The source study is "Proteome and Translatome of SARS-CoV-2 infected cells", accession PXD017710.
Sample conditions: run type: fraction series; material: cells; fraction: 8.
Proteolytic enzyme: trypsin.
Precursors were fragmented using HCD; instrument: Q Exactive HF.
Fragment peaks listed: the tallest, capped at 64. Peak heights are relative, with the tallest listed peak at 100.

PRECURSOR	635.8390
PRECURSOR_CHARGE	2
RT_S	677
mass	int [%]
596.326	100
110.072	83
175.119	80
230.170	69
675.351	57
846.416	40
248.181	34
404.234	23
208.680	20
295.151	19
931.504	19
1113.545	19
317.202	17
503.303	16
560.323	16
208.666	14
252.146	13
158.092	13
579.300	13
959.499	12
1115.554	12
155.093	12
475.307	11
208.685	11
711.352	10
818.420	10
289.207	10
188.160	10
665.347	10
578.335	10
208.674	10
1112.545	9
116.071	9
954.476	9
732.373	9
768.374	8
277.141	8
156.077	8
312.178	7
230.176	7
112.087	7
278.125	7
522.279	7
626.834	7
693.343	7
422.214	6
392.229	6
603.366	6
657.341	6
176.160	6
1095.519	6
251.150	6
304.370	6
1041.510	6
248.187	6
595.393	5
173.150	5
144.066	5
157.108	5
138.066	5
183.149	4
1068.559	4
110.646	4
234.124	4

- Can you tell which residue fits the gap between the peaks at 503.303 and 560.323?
  The gap is 57.020, which matches glycine (G), residue mass 57.021.

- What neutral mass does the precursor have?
  Taking the proton mass 1.00728 off the m/z and then multiplying by 2 gives 1269.663 Da.

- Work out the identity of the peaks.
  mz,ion
175.119,y1 +R
312.178,y2 +H
596.326,y5 +GNL
711.352,y6 +N(+0.98)
768.374,y7 +G
954.476,y9 +SV
317.202,b1 +(+229.16)-S
404.234,b2 +S
503.303,b3 +V
560.323,b4 +G
675.351,b5 +N(+0.98)
732.373,b6 +G
846.416,b7 +N
959.499,b8 +L
157.108,y1-H2O
158.092,y1-NH3
295.151,y2-NH3
522.279,y4-NH3
579.300,y5-NH3
657.341,b5-H2O
289.207,a1
475.307,a3
818.420,a7
931.504,a8
626.834,p-H2O(2+)
251.150,internal LH
422.214,internal GNLH
110.072,H immonium
112.087,R-NH3 immonium
230.170,tag ion

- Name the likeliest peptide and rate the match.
  (+229.16)-SSVGN(+0.98)GNLHR (0.99)

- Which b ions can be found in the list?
  b1, b2, b3, b4, b5, b6, b7 and b8.

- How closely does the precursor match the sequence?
  With a calculated m/z of 635.8387, the error comes to +0.5 ppm.

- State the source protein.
  Plakophilin-2 (PKP2, Q99959), residues 70 to 79.